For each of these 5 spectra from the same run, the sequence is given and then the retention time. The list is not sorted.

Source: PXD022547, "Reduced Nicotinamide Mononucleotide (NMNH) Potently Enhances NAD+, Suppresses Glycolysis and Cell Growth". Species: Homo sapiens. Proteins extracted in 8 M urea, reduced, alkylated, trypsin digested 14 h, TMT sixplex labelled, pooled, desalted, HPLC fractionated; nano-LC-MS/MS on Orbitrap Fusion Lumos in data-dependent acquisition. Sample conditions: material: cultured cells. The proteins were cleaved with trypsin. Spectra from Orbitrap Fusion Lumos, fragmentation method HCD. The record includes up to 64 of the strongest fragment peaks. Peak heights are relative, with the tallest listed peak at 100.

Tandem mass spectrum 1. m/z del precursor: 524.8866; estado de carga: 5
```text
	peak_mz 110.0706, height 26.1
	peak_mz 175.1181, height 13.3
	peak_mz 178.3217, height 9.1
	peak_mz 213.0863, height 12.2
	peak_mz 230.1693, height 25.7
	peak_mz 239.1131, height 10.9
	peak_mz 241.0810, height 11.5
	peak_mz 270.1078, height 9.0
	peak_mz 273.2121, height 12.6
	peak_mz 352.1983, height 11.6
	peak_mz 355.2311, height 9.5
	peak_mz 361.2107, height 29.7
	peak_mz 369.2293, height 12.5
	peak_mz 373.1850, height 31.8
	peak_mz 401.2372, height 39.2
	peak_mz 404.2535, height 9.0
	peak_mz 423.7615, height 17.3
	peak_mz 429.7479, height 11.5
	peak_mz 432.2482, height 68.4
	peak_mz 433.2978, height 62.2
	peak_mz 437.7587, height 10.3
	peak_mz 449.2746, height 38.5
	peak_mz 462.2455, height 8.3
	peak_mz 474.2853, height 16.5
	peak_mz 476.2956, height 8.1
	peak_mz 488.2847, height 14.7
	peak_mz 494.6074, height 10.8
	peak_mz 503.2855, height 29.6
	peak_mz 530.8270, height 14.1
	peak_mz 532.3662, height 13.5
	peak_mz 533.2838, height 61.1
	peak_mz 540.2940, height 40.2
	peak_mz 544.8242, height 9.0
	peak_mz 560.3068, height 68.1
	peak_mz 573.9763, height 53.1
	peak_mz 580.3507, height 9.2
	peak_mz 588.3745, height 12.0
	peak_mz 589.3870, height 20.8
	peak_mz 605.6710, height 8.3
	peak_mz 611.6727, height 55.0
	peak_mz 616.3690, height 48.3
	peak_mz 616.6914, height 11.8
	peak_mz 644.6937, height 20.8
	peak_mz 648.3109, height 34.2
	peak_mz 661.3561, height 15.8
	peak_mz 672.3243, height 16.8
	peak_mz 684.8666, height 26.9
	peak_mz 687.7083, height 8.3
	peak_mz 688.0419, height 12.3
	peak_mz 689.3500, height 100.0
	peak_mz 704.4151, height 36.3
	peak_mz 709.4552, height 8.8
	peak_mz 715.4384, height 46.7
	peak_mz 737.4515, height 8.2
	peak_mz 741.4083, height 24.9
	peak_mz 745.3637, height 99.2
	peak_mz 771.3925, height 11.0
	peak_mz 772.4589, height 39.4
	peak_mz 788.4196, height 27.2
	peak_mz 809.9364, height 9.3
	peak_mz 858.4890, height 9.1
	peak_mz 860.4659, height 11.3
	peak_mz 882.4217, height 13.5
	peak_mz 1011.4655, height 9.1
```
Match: [+229.1629]-MAQEVLTHLK[+229.1629]EHPDAWTR (near certain)
Peak labels:
* 110.0706 = immonium H
* 175.1181 = y1
* 213.0863 = PD internal
* 230.1693 = cleaved tag
* 239.1131 = TH internal
* 352.1983 = LTH internal
* 361.2107 = b1
* 373.1850 = y6^2+
* 404.2535 = a2
* 432.2482 = b2
* 462.2455 = y3
* 494.6074 = y10^3+
* 533.2838 = y4
* 540.2940 = y11^3+
* 560.3068 = b3
* 573.9763 = y12^3+
* 611.6727 = y13^3+
* 644.6937 = y14^3+
* 648.3109 = y5
* 661.3561 = a4
* 672.3243 = b4-NH3
* 684.8666 = y9^2+
* 687.7083 = y15^3+
* 688.0419 = y15^3+ iso1
* 689.3500 = b4
* 709.4552 = THLK[+229.1629] internal
* 737.4515 = HLK[+229.1629]E internal
* 741.4083 = y10^2+
* 745.3637 = y6
* 771.3925 = b5-NH3
* 788.4196 = b5
* 809.9364 = y11^2+
* 860.4659 = y12^2+
* 882.4217 = y7
* 1011.4655 = y8
Eluted at 61.8 min

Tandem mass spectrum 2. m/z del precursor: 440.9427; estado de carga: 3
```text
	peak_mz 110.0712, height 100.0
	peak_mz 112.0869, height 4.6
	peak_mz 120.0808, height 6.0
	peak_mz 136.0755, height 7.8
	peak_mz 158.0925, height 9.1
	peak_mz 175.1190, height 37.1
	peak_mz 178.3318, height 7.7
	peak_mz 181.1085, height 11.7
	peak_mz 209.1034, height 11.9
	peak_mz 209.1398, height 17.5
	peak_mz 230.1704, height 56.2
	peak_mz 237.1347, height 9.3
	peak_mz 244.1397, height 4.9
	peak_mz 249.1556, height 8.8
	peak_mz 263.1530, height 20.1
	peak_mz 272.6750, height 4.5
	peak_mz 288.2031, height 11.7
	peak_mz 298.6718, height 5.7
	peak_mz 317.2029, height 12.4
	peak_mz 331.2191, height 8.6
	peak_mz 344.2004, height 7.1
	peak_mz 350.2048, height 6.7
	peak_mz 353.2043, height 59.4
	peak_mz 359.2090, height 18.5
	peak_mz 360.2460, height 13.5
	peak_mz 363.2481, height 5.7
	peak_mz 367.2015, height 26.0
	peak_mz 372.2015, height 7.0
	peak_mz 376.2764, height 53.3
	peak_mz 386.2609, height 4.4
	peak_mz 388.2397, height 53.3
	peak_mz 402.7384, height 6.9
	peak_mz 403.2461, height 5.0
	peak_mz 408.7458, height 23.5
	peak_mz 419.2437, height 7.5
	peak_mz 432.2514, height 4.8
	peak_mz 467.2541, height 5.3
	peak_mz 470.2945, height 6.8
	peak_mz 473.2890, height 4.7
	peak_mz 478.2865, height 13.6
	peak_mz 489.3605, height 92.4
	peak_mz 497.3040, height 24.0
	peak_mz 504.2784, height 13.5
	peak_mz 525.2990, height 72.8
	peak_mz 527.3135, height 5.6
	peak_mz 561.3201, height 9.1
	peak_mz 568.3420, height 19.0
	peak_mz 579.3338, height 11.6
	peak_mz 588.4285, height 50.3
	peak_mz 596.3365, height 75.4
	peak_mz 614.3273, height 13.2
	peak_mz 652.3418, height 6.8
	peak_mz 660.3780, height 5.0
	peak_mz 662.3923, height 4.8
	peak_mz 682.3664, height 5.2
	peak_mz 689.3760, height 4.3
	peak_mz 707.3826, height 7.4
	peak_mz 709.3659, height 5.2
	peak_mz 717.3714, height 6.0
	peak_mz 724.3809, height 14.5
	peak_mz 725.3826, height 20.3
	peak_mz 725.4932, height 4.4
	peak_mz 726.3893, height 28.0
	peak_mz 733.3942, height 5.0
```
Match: [+229.1629]-SAHAHVLK[+229.1629] (near certain)
Peak labels:
* 110.0712 = immonium H
* 181.1085 = AH-CO internal
* 209.1034 = AH internal
* 209.1398 = HV-CO internal
* 230.1704 = cleaved tag
* 237.1347 = HV internal
* 263.1530 = b3^2+
* 298.6718 = b4^2+
* 317.2029 = b1
* 360.2460 = a2
* 363.2481 = y4^2+
* 367.2015 = b5^2+
* 376.2764 = y1
* 388.2397 = b2
* 489.3605 = y2
* 497.3040 = a3
* 525.2990 = b3
* 568.3420 = a4
* 588.4285 = y3
* 596.3365 = b4
* 725.4932 = y4
* 733.3942 = b5
Eluted at 21.2 min

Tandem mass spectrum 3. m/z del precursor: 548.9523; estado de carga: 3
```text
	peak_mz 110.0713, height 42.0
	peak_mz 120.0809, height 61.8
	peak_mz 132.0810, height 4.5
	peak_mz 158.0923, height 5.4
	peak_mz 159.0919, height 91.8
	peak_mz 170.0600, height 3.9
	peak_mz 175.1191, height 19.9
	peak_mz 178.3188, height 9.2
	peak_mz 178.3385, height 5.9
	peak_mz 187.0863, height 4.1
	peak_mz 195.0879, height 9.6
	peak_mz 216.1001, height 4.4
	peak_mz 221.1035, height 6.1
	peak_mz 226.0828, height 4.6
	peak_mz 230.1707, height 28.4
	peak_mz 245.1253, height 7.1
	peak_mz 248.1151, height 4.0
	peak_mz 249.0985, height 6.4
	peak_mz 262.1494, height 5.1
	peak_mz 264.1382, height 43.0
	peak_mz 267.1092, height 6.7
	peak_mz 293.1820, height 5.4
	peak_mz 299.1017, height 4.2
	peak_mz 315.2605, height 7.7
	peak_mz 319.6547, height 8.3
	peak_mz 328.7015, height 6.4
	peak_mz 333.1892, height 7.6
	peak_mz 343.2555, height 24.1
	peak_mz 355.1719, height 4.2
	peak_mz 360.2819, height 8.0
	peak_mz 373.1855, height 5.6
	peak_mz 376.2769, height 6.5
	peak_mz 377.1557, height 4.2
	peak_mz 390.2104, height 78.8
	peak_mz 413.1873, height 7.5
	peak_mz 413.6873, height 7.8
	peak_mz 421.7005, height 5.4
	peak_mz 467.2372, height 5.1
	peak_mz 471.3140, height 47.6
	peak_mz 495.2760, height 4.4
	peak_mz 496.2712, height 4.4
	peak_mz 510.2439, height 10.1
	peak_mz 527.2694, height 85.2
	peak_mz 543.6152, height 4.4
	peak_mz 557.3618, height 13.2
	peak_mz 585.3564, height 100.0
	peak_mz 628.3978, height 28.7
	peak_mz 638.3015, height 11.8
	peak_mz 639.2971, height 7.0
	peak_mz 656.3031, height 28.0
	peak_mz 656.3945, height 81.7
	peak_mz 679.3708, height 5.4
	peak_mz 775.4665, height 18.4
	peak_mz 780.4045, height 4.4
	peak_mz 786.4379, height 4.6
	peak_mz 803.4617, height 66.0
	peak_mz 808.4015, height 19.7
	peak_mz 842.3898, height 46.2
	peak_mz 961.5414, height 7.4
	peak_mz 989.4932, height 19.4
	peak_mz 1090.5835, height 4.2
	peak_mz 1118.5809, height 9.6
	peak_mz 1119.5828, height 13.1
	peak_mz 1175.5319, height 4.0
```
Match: [+229.1629]-LQNAFWEHGASR (near certain)
Peak labels:
* 110.0713 = immonium H
* 120.0809 = immonium F
* 158.0923 = y1-NH3
* 159.0919 = immonium W
* 175.1191 = y1
* 195.0879 = HG internal
* 216.1001 = GAS internal
* 230.1707 = cleaved tag
* 245.1253 = y2-NH3
* 249.0985 = EH-H2O internal
* 262.1494 = y2
* 264.1382 = y5^2+
* 267.1092 = EH internal
* 315.2605 = a1
* 319.6547 = y6-H2O^2+
* 333.1892 = y3
* 343.2555 = b1
* 373.1855 = y4-NH3
* 390.2104 = y4
* 413.1873 = y7-NH3^2+
* 413.6873 = y7-NH3^2+ iso1
* 421.7005 = y7^2+
* 471.3140 = b2
* 510.2439 = y5-NH3
* 527.2694 = y5
* 557.3618 = a3
* 585.3564 = b3
* 628.3978 = a4
* 638.3015 = y6-H2O
* 656.3945 = b4
* 775.4665 = a5
* 786.4379 = b5-NH3
* 803.4617 = b5
* 842.3898 = y7
* 1090.5835 = a7
* 1118.5809 = b7
* 1119.5828 = b7 iso1
Eluted at 43.4 min

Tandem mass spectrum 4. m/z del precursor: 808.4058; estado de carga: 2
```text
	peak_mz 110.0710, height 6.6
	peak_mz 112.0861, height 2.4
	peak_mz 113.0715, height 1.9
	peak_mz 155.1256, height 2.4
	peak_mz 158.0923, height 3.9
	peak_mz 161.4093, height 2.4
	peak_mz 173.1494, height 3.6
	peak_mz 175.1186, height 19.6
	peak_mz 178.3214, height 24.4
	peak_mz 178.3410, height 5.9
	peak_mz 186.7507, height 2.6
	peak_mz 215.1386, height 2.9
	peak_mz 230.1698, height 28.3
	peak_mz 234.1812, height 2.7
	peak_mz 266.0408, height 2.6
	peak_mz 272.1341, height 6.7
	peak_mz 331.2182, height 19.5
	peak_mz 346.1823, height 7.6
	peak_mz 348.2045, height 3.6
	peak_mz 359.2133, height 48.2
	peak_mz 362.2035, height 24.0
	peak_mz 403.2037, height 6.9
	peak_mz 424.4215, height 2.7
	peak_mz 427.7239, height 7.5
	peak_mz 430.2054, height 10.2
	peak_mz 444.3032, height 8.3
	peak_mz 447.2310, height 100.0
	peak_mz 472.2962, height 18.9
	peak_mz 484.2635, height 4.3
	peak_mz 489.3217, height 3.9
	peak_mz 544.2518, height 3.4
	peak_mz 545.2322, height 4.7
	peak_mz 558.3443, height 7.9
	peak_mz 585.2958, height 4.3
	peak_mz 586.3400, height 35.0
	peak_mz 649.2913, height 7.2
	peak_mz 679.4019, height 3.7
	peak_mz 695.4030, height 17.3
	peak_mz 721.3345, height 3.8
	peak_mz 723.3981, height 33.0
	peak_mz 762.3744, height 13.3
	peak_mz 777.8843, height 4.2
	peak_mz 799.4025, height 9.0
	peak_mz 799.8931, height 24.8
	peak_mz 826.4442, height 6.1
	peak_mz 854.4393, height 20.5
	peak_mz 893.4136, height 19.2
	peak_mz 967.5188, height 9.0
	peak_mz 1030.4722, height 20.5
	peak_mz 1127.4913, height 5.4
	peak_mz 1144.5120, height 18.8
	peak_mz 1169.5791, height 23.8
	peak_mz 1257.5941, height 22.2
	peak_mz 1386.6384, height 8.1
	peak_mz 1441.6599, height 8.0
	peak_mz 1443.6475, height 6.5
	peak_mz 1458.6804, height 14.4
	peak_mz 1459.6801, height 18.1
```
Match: [+229.1629]-ELNHMLSDTGNR (near certain)
Peak labels:
* 110.0710 = immonium H
* 112.0861 = immonium R-NH3
* 158.0923 = y1-NH3
* 175.1186 = y1
* 230.1698 = cleaved tag
* 272.1341 = y2-NH3
* 331.2182 = a1
* 346.1823 = y3
* 359.2133 = b1
* 430.2054 = y4-NH3
* 444.3032 = a2
* 447.2310 = y4
* 472.2962 = b2
* 484.2635 = b6^2+
* 544.2518 = y5-H2O
* 545.2322 = y5-NH3
* 558.3443 = a3
* 585.2958 = b8^2+
* 586.3400 = b3
* 649.2913 = y6
* 695.4030 = a4
* 723.3981 = b4
* 762.3744 = y7
* 799.4025 = precursor-H2O^2+
* 799.8931 = precursor-NH3^2+
* 826.4442 = a5
* 854.4393 = b5
* 893.4136 = y8
* 967.5188 = b6
* 1030.4722 = y9
* 1127.4913 = y10-NH3
* 1144.5120 = y10
* 1169.5791 = b8
* 1257.5941 = y11
Eluted at 34.0 min

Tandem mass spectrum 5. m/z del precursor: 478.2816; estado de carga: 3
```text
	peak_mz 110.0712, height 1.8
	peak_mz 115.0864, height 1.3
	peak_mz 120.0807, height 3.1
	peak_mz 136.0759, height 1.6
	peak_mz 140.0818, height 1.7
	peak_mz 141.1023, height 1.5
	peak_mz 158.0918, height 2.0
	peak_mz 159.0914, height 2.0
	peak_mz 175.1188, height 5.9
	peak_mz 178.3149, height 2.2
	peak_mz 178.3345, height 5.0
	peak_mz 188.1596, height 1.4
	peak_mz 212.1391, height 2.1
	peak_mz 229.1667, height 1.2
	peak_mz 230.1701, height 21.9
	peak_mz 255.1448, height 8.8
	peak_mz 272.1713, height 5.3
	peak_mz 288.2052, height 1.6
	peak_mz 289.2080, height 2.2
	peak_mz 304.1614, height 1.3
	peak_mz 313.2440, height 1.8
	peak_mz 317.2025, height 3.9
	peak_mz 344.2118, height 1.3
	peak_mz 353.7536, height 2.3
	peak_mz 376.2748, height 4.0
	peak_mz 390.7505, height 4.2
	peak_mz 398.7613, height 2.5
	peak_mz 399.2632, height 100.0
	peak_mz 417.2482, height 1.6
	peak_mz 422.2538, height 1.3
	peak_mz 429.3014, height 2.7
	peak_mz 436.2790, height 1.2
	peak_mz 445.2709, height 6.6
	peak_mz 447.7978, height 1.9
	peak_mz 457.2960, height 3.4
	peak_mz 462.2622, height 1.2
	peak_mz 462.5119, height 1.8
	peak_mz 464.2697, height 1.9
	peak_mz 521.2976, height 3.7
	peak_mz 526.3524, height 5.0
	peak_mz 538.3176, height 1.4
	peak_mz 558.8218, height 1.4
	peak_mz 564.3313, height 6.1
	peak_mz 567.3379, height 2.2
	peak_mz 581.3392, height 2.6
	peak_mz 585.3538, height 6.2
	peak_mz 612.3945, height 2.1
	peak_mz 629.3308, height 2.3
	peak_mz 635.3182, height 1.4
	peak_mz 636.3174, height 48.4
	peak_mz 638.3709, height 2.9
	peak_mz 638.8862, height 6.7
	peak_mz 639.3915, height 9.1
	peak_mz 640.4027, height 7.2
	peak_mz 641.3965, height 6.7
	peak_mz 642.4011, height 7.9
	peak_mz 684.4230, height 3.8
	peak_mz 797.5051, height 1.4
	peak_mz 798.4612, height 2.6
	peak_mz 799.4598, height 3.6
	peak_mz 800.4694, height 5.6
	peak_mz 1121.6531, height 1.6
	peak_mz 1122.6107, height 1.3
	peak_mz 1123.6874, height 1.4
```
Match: [+229.1629]-SFGDPAK[+229.1629]PR (near certain)
Peak labels:
* 120.0807 = immonium F
* 158.0918 = y1-NH3
* 175.1188 = y1
* 230.1701 = cleaved tag
* 255.1448 = y2-NH3
* 272.1713 = y2
* 289.2080 = a1
* 317.2025 = b1
* 390.7505 = y5-NH3^2+
* 399.2632 = y5^2+
* 429.3014 = AK[+229.1629] internal
* 436.2790 = a2
* 464.2697 = b2
* 521.2976 = b3
* 526.3524 = PAK[+229.1629] internal
* 558.8218 = y8^2+
* 581.3392 = b7^2+
* 636.3174 = b4
Eluted at 31.3 min